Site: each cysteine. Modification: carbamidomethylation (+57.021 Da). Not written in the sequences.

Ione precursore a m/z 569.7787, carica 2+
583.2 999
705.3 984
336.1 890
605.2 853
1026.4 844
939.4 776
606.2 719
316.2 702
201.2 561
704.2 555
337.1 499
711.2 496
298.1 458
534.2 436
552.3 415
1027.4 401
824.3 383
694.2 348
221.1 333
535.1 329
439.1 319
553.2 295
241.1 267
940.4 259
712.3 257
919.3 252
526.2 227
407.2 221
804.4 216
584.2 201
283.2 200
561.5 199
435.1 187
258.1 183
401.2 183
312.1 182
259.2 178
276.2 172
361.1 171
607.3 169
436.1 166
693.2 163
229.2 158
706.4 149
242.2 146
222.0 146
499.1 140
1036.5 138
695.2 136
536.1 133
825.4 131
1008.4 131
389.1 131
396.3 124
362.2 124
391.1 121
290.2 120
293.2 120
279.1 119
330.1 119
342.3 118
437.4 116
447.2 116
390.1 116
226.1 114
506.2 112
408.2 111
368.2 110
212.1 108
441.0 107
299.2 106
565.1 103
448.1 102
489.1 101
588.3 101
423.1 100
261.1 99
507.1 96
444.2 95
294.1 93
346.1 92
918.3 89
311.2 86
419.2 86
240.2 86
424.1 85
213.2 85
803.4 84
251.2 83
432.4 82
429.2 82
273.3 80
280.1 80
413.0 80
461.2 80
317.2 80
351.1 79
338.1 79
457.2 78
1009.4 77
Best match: GYDVVASTGNR
Confidence in the match: 90%
Calculated mass: 1137.5415 Da
Bonds covered: 7 of 10
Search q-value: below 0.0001
Protein match: Putative quinone oxidoreductase YhfP (yhfP, O07615)
Protein positions: 175-185
Measured neutral mass: 1137.543 Da
Residues whose order the peaks leave open: G1-Y2, G9-R11
Interpreted peaks:
| m/z | ion |
|---|---|
| 221.1 | b2 |
| 336.1 | b3 |
| 346.1 | y3 |
| 407.2 | a4 |
| 435.1 | b4 |
| 447.2 | y4 |
| 534.2 | y5 |
| 605.2 | y6 |
| 704.2 | y7 |
| 803.4 | y8 |

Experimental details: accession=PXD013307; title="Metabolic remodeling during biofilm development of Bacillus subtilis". Species: Bacillus subtilis subsp. subtilis NCIB 3610 = ATCC 6051 = DSM 10. The sample: strain: NCIB 3610; material: pellicle biofilm cells; time: 28 h. The protease here was trypsin. Fragmentation was carried out by HCD. The fragment scans are low resolution (about ±0.5 m/z).